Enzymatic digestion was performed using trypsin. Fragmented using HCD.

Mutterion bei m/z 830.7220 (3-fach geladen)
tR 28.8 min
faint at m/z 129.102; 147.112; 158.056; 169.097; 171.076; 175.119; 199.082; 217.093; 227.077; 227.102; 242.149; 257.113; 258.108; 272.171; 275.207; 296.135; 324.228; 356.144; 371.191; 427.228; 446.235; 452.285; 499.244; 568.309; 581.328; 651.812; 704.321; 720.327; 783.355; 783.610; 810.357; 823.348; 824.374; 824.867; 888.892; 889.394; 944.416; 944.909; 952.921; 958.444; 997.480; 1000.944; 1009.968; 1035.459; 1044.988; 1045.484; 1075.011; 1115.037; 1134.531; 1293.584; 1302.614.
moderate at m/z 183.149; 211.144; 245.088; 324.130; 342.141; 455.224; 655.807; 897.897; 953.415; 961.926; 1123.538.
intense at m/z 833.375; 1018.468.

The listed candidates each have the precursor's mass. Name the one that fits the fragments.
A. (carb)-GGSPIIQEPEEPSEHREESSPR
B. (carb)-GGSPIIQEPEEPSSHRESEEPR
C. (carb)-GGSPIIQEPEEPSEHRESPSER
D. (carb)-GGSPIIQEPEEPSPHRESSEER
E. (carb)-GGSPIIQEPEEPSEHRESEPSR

Answer: A ((carb)-GGSPIIQEPEEPSEHREESSPR).

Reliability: confident, 99%
Labelled peaks:
y14 2+ 833.375
y17 2+ 1018.468
y16 2+ 961.926
y16-NH3 2+ 953.415
int PI-CO 183.149
y15 2+ 897.897
y11 2+ 655.807
int PI 211.144
b5 455.224
y19 2+ 1123.538
b4 342.141
b4-H2O 324.130
b3 245.088
y12 2+ 720.327
y15-H2O 2+ 13C 889.394
y18 2+ 1075.011
y16-H2O 2+ 952.921
int PII 324.228
y4 446.235
y15-H2O 2+ 888.892
b3-H2O 227.077
y8 2+ 499.244
int PIIQ 452.285
y14-NH3 2+ 824.867
a3 217.093
a5 427.228
int QE 258.108
b2 158.056
y1 175.119
int PIIQE 581.328
int IQE 371.191
y8 997.480
y11-NH3 1293.584
int IQ 242.149
b17 2+ 958.444
y2 272.171
y14-H2O 2+ 824.374
b6 568.309
int EP 227.102
int EPE 356.144
y6 704.321